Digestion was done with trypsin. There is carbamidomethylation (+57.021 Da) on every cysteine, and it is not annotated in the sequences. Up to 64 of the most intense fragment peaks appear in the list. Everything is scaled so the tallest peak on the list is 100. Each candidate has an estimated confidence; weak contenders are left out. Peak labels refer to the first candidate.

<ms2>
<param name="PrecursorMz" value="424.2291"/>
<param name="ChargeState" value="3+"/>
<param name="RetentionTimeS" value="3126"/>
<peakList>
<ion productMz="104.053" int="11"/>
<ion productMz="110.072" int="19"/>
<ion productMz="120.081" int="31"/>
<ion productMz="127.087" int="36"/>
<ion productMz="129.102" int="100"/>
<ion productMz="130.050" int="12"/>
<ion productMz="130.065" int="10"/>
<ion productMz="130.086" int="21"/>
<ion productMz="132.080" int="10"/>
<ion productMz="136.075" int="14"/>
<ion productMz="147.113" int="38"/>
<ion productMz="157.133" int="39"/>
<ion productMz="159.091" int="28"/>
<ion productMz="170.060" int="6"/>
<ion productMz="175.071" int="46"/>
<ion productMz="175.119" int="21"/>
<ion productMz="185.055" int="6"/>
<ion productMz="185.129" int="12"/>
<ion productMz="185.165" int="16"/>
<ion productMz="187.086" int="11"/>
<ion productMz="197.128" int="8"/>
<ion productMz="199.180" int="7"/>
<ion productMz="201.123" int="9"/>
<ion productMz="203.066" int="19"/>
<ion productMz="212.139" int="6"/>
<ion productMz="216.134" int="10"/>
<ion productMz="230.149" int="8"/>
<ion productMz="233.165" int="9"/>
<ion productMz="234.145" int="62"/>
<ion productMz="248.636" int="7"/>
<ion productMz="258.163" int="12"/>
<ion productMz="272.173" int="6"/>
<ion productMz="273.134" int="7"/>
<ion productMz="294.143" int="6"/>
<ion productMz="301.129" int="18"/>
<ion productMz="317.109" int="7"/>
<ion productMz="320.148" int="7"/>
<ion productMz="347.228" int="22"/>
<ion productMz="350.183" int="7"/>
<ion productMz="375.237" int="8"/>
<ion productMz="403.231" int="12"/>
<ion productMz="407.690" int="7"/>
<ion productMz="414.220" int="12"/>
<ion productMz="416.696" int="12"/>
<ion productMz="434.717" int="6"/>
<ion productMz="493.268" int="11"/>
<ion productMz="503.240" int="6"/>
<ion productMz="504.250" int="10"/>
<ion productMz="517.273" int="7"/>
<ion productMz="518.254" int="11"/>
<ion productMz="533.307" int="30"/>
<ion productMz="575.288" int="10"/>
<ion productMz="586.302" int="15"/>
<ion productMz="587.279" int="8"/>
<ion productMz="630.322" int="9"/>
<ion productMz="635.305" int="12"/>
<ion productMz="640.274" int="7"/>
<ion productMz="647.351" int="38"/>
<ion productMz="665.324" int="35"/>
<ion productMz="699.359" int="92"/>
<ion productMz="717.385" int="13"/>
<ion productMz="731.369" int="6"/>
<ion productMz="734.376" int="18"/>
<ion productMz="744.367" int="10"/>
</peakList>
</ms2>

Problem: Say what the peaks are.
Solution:
m/z 175.119: y1 +R
m/z 272.173: y2 +P
m/z 503.240: y4 +CA
m/z 699.359: y6 +PV
m/z 350.183: y6^2
m/z 493.268: y9^2 +GTK
m/z 586.302: y10^2 +W
m/z 258.163: a2
m/z 159.091: immonium W

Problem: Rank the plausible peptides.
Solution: VWGTKPVCAPR
Estimated probability: 0.99
Probably co-isolated: DSNWISK (2+, m/z 425.21): y1 147.113, b2 203.066, y2 234.145, b3 317.109, y3 347.228, y4 533.307, y5 647.351